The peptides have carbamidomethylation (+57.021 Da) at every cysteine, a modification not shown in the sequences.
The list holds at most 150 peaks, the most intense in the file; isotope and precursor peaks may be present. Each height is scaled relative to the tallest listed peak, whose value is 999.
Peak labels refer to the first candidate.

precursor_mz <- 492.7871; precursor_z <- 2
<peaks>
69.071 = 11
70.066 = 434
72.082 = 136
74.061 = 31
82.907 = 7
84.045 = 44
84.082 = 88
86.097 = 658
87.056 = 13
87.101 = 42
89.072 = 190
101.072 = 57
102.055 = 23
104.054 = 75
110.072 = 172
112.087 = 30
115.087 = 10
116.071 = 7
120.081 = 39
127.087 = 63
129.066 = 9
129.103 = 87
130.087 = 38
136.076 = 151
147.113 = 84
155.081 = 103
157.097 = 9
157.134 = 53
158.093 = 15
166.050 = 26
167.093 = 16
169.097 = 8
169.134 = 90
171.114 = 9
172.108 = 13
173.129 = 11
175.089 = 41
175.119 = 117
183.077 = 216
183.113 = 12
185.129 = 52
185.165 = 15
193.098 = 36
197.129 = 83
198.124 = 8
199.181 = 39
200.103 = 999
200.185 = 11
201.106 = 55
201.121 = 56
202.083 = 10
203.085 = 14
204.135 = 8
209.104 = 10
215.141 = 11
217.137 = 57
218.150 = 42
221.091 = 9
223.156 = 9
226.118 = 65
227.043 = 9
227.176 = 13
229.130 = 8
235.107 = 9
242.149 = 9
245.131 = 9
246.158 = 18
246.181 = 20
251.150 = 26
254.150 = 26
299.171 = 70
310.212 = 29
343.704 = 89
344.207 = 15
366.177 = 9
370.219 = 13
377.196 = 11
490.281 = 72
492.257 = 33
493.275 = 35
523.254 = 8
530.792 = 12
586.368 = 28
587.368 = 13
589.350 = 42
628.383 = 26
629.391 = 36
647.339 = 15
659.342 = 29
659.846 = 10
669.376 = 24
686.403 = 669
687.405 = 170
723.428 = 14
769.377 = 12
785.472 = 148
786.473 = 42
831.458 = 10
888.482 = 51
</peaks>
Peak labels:
* 175.12 = y1 +R
* 246.16 = y2 +A
* 377.20 = y3 +M
* 490.28 = y4 +L
* 589.35 = y5 +V
* 686.40 = y6 +P
* 343.70 = y6²⁺
* 785.47 = y7 +V
* 200.10 = b2 +AQ
* 299.17 = b3 +V
* 158.09 = y1-NH3
* 229.13 = y2-NH3
* 669.38 = y6-NH3
* 183.08 = b2-NH3
* 172.11 = a2
* 169.13 = internal VP-CO
* 175.09 = internal MA-CO
* 197.13 = internal VP
* 203.09 = internal MA
* 217.14 = internal LM-CO
* 245.13 = internal LM
* 310.21 = internal PVL
* 70.07 = imm(P)
* 72.08 = imm(V)
* 84.05 = imm(Q-NH3)
* 86.10 = imm(L/I)
* 101.07 = imm(Q)
* 104.05 = imm(M)
* 112.09 = imm(R-NH3)
* 87.10 = imm(L/I) iso1
* 201.11 = b2 iso1
* 344.21 = y6²⁺ iso1
* 687.41 = y6 iso1
* 786.47 = y7 iso1
Peptide candidates:
#1 AQVPVLMAR (99%)
Mods: none
Molecular formula: C43H77N13O11S
Monoisotopic mass: 983.5586 Da
Precursor error: +1.0 ppm
Share of listed intensity explained: 68%
Backbone bonds with an ion: 7 of 8
Organism: Paracoccus denitrificans
Neutral mass: 983.560 Da

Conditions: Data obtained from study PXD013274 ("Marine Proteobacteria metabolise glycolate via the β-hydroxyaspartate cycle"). Sampled organism(s): Paracoccus denitrificans PD1222. Conditions of this sample: strain: PD1222; material: cells; time: mid-exponential phase; extract: SDS lysate, tryptic peptides (SP3). Proteins were proteolysed with trypsin. Instrument | Q Exactive.